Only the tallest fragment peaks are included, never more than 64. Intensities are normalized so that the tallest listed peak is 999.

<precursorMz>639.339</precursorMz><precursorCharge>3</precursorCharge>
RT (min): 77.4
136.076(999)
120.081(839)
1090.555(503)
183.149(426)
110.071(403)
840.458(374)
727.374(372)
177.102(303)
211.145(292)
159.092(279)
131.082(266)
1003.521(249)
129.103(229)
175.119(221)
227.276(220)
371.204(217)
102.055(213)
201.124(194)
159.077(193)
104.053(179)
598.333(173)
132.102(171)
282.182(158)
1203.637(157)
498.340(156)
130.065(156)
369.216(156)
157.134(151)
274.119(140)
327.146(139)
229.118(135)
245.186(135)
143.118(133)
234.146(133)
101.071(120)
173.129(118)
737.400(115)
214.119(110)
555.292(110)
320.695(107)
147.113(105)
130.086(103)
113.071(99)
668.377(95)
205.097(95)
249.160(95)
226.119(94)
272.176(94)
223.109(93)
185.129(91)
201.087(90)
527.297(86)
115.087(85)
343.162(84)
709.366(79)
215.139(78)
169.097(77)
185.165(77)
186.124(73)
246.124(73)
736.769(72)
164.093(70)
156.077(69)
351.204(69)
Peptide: ASPLASWLSYLENLHSK, high, 99%
Mods: none; Formula: C88H134N22O26; Theoretical neutral mass: 1914.9840 Da; Matched intensity: 63%; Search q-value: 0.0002; Stretches of unproven order: A1-S2, P3-L4, A5-W7, N13-L14
Labelled peaks: 102.055 (imm. E), 110.071 (imm. H), 129.103 (y1-H2O+), 130.086 (y1-NH3+), 131.082 (a2+), 136.076 (imm. Y), 147.113 (y1+), 157.134 (int. LA-CO), 159.077 (b2+), 159.092 (imm. W), 173.129 (int. LS-CO), 177.102 (y3-H2O++), 183.149 (int. PL-CO), 185.129 (int. LA), 201.124 (int. LS), 211.145 (int. PL), 234.146 (y2+), 246.124 (int. SW-CO), 274.119 (int. SW), 282.182 (int. PLA), 351.204 (b4-H2O+), 369.216 (b4+), 371.204 (y3+), 555.292 (int. PLASW), 598.333 (y5+), 668.377 (int. PLASWL), 709.366 (y6-H2O+), 727.374 (y6+), 840.458 (y7+), 1003.521 (y8+), 1090.555 (y9+), 1203.637 (y10+)

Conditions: Digestion: trypsin. The method of fragmentation was HCD.